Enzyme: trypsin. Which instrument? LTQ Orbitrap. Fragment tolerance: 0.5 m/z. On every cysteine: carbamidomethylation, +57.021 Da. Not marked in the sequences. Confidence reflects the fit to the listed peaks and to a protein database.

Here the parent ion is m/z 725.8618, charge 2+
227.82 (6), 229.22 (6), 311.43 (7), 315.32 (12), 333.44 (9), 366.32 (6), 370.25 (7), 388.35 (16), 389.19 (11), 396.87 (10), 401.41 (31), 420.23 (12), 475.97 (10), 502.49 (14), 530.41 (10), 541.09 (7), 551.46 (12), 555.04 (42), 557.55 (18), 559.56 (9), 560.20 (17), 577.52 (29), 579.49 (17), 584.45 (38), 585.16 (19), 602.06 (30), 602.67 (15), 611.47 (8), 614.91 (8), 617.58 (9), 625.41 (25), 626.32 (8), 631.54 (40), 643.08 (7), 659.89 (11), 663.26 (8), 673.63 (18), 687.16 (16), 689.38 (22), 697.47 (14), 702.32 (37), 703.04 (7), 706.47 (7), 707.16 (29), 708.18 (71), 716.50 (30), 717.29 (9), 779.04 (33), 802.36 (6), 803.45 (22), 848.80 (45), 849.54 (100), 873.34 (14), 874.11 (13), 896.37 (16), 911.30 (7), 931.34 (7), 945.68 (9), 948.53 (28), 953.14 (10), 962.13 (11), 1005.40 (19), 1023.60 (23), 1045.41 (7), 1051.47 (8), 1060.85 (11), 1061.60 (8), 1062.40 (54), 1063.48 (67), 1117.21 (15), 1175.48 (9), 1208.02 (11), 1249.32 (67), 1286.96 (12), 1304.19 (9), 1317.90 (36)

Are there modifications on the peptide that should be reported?
No, none to report.

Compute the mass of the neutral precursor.
1449.709 Da; that is (m/z − 1.00728) times 2.

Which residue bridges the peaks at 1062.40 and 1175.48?
The two peaks differ by 113.08; this matches leucine or isoleucine (L/I), residue mass 113.08.

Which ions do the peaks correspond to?
502.49 is y4; 631.54 is y5; 702.32 is y6; 849.54 is y7; 948.53 is y8; 1063.48 is y9; 1249.32 is y10; 625.41 is y10++; 602.06 is b5; 1062.40 is b9; 1175.48 is b10; 370.25 is b3-H2O; 585.16 is b5-NH3; 802.36 is b7-H2O; 716.50 is precursor-H2O++

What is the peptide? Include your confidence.
NSWDVFAEILEK
Posterior probability: 99%

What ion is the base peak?
The peak at m/z 849.54 is assigned to y7, which represents the last 7 residues (FAEILEK), charge 1+.

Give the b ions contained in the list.
b5, b9 and b10.